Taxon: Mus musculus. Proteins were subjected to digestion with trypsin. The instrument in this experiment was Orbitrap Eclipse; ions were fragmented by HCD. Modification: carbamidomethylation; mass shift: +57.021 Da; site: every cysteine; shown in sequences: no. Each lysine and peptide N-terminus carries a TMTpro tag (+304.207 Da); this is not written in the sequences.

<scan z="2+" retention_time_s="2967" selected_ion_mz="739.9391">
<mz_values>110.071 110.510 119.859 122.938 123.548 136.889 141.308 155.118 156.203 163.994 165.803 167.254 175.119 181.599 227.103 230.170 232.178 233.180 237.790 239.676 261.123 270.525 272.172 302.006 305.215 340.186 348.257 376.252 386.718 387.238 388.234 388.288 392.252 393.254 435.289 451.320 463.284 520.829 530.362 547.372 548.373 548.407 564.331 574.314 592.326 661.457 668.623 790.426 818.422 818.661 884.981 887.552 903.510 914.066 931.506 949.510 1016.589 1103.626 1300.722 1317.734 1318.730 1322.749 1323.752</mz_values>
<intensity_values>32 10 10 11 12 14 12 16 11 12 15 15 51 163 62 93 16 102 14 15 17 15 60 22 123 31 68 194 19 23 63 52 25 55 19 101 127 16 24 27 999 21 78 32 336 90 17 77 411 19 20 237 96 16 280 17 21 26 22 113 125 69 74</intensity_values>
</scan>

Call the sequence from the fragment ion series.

Converting the precursor at m/z 739.9391 (2+) to neutral mass gives 1477.864 Da.

y-ion series, C-terminus onward, starting at 19.018 (water plus a proton):
y1 451.320: +432.302 = K(+304.21)
y2 548.373: +97.053 = P
y3 661.457: +113.084 = L/I
y5 887.552: +226.095 = possibly E + P
y6 1016.589: +129.037 = E
y7 1103.626: +87.037 = S
The whole peptide (MH+) lies 375.24 above the last y ion, matching A with the terminal +304.21

b-ion ladder, read starting at the N-terminus, from a single proton (1.007):
b1 376.252: +375.245 = A with the terminal +304.21
b2 463.284: +87.032 = S
b3 592.326: +129.042 = E
b5 818.422: +226.096 = possibly E + P
b6 931.506: +113.084 = L/I
Delta (MH+ - H2O - last b): 529.35 = possibly K(+304.21) + P

Putting the steps together: ASE(226.096 Da)LPK. This is not a full sequence. Read L as L or I.

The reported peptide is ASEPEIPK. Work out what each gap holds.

The gap of 226.096 is PE, calculated 226.095.
Total: 1477.864 Da calculated, 1477.864 Da from the precursor.

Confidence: confident
Peak labels:
451.320	y1
548.373	y2
661.457	y3
887.552	y5
1016.589	y6
1103.626	y7
376.252	b1
463.284	b2
592.326	b3
818.422	b5
931.506	b6
530.362	y2-H2O
387.238	y4-NH3++
574.314	b3-H2O
348.257	a1
435.289	a2
564.331	a3
790.426	a5
903.510	a6
227.103	int EP
340.186	int PEI
305.215	tag ion